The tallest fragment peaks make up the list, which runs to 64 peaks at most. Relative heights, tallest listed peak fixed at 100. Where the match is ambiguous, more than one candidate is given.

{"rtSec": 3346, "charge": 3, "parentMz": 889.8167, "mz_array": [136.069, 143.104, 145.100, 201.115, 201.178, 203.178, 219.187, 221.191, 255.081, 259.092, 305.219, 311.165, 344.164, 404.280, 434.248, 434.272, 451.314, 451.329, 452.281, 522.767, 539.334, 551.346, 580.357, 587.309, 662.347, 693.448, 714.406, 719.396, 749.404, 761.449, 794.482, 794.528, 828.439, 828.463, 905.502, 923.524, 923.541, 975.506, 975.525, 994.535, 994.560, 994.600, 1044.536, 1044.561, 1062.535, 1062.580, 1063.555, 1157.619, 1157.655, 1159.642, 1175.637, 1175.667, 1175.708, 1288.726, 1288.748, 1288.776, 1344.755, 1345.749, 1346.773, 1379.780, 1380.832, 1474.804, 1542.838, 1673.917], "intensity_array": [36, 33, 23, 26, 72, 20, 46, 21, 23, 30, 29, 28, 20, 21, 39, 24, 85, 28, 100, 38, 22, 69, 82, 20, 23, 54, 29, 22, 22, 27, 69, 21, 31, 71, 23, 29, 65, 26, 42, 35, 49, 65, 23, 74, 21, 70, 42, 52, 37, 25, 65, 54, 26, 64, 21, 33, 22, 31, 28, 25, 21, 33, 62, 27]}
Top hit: [iTRAQ8plex]-FVYNFSIIGGTGLAETLEK[iTRAQ8plex]
Confidence in the match: 0.99
Close rivals: none
PTMs: an iTRAQ 8-plex tag on the N-terminus and an iTRAQ 8-plex tag on K19 | Precursor error: -18.7 ppm | Intensity explained: 44% | Protein match: Bet v I/Major latex protein domain-containing protein (Ahy_B04g070186, A0A444ZFJ7) | Location: 79-97 | Observed mass: 2666.428 Da
Fragment matches: 452.281 -> b1, 451.314 -> y1, 580.357 -> y2, 828.463 -> b4, 551.346 -> b2, 794.482 -> y4, 923.541 -> y5, 1175.637 -> b7, 1288.726 -> b8, 1542.838 -> b12-H2O, 693.448 -> y3, 1157.619 -> b7-H2O, 994.560 -> y6, 975.525 -> b5, 1345.749 -> b9, 714.406 -> b3, 1673.917 -> b13, 1379.780 -> y11, 1044.536 -> b6-H2O, 1062.535 -> b6

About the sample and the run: This one is from Arachis hypogaea. The peptides come from proteins digested with trypsin. Measured on TripleTOF 5600.